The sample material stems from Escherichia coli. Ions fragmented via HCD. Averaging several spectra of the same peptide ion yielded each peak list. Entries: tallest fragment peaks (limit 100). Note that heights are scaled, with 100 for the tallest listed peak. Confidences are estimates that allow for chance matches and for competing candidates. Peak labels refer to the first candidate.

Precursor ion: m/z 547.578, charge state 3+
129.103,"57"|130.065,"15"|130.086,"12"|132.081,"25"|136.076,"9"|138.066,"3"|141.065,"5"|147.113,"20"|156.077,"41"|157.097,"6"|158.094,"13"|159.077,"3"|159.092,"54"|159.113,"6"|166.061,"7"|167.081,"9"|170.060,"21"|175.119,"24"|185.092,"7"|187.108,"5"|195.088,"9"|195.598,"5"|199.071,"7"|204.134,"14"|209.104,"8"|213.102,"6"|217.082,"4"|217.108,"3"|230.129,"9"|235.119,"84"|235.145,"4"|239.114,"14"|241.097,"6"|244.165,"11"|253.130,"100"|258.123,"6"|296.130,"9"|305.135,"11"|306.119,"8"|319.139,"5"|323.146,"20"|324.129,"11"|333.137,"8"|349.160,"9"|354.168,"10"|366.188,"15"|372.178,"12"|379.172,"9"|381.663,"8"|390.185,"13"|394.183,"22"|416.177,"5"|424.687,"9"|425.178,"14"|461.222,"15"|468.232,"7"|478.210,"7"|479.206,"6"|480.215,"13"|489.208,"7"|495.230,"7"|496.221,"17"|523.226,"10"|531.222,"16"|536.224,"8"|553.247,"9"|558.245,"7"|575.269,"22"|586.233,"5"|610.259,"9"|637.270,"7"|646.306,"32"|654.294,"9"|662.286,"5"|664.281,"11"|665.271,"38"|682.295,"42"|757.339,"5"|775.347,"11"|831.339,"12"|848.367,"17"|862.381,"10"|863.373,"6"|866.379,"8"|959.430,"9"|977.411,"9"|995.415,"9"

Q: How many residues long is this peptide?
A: Residues: 15.

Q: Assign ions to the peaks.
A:
  138.066 y1-H2O
  156.077 y1
  157.097 PS-CO internal
  159.092 immonium W
  167.081 PS-H2O internal
  185.092 PS internal
  195.088 HG internal
  195.598 y3(2+)
  199.071 SE-H2O internal
  209.104 AH internal
  217.082 SE internal
  230.129 a2
  235.119 y2-H2O
  239.114 TH internal
  253.130 y2
  258.123 b2
  296.130 THG internal
  306.119 HGE-H2O internal
  323.146 NAH internal
  324.129 HGE internal
  372.178 y3-H2O
  379.172 y7-H2O(2+)
  390.185 y3
  394.183 ANAH internal
  424.687 b8-H2O(2+)
  425.178 THGE internal
  461.222 y4
  468.232 a4
  480.215 y9(2+)
  489.208 b9-H2O(2+)
  496.221 b4
  536.224 y10-NH3(2+)
  553.247 b5
  558.245 y5-NH3
  575.269 y5
  646.306 y6
  654.294 a6
  664.281 b6-H2O
  682.295 b6
  757.339 y7-H2O
  775.347 y7
  848.367 b8-H2O
  862.381 y8
  863.373 y8 M+1
  866.379 b8
  959.430 y9
  977.411 b9-H2O
  995.415 b9

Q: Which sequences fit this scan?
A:
1) WATHGEPSEANAHPH (confidence 0.99)

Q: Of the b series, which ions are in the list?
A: b2, b4, b5, b6, b8 and b9.

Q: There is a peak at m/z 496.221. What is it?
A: The peak at m/z 496.221 belongs to b4, i.e. the first 4 residues (WATH), charge 1+.

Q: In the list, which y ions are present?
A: y1, y2, y3, y4, y5, y6, y7, y8 and y9.